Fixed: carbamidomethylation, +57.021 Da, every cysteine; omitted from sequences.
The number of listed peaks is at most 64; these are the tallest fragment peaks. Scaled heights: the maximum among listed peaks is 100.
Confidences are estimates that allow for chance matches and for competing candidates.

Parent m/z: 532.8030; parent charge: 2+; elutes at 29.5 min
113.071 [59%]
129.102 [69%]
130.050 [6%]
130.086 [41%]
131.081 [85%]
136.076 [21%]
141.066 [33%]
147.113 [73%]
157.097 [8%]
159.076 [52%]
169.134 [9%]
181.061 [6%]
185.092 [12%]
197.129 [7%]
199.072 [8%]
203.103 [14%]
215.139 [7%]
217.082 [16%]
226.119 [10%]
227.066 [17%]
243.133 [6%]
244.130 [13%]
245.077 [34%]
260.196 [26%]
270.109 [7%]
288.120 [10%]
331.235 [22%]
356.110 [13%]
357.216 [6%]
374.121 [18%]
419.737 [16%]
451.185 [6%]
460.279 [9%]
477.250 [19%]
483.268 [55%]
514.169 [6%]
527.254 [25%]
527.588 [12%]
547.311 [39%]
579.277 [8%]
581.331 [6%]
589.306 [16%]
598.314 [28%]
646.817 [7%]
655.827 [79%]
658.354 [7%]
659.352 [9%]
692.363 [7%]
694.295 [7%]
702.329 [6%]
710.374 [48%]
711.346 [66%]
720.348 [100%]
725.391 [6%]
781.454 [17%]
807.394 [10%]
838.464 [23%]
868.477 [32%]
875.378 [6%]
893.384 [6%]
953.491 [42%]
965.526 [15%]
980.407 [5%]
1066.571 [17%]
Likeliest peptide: VPSSLAYSLK
ID confidence: very high, 99%
Explained intensity: 25% | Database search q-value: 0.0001 | Protein match: Inner centromere protein (INCENP, Q9NQS7) | Taxon: Homo sapiens | Precursor neutral mass: 1063.591 Da
Identified fragments:
147.113: y1
260.196: y2
581.331: y5
781.454: y7
868.477: y8
965.526: y9
483.268: y9(2+)
197.129: b2
129.102: y1-H2O
130.086: y1-NH3
169.134: a2
136.076: immonium Y

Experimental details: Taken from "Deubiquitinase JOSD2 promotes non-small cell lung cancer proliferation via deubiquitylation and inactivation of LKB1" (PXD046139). Species: Homo sapiens. Recorded for this sample: material: cell lysate affinity pull-down. Digest: trypsin. Mass spectrometer Q Exactive Plus, fragmentation HCD.